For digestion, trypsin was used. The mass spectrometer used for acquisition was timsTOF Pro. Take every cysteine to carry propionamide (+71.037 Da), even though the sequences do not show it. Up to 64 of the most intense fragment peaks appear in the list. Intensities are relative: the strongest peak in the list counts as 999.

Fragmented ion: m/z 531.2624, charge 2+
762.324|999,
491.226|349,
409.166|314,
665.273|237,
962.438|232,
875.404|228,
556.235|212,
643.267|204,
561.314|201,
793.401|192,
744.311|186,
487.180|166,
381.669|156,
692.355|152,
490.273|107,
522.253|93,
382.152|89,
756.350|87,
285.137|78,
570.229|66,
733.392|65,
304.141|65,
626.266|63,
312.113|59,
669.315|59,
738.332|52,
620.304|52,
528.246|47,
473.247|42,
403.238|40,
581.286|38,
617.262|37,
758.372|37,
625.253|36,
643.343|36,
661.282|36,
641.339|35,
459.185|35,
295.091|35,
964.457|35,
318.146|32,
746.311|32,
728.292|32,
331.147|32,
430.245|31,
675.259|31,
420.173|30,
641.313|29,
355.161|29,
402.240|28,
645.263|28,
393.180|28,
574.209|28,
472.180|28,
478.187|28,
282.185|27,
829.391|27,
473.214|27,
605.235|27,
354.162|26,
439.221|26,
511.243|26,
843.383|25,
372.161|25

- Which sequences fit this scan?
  {"VSLPCHFST": "confident"}

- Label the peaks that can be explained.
  282.19 is b3-H2O; 285.14 is internal HF; 312.11 is internal CH; 354.16 is y3; 381.67 is y6++; 409.17 is internal PCH; 473.21 is y4-H2O; 491.23 is y4; 522.25 is prec-H2O++; 556.24 is internal PCHF; 643.27 is internal PCHFS; 665.27 is y5; 744.31 is y6-H2O; 762.32 is y6; 875.40 is y7; 962.44 is y8